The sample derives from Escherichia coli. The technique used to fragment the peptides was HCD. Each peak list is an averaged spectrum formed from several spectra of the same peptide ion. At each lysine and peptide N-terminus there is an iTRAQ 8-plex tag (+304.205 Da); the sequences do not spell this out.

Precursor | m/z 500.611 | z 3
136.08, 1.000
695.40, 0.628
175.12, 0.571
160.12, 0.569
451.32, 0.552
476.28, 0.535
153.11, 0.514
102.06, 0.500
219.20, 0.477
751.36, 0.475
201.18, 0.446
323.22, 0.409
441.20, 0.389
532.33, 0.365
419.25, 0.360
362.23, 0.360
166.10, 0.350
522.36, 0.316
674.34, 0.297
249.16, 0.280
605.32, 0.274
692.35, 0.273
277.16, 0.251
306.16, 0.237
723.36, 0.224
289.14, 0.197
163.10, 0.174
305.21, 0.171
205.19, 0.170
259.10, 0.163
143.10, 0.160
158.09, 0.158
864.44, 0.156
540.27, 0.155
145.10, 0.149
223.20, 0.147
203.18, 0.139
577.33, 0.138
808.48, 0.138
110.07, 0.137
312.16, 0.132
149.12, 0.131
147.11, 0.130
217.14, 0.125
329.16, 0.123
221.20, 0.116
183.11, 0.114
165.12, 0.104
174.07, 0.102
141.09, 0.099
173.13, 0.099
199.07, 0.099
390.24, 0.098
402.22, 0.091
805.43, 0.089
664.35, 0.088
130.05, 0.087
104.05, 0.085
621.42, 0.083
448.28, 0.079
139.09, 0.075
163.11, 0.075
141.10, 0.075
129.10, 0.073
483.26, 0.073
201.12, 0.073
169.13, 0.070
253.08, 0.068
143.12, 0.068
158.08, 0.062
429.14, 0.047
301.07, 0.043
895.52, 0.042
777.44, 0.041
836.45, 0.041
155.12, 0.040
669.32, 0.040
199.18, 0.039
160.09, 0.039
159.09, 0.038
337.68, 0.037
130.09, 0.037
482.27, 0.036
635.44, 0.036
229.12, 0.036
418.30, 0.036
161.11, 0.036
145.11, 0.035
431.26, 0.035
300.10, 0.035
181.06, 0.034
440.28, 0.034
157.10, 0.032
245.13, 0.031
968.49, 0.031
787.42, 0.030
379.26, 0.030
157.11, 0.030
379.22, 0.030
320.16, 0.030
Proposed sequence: GNESIYLLMR (confidence 99%)
PTMs: only the fixed ones
Matched intensity: 41%
Protein's organism: Escherichia coli
Stretches of unproven order: none
What each peak is: 102.06 is Imm-E; 104.05 is Imm-M; 136.08 is Imm-Y; 157.11 is y1-H2O; 158.09 is y1-NH3; 175.12 is y1; 289.14 is y2-NH3; 305.21 is cleaved tag; 306.16 is y2; 362.23 is b1; 390.24 is int. IYL; 402.22 is y3-NH3; 419.25 is y3; 448.28 is a2; 476.28 is b2; 532.33 is y4; 577.33 is a3; 605.32 is b3; 664.35 is a4; 674.34 is b4-H2O; 692.35 is b4; 695.40 is y5; 777.44 is a5; 787.42 is b5-H2O; 805.43 is b5; 808.48 is y6; 895.52 is y7; 968.49 is b6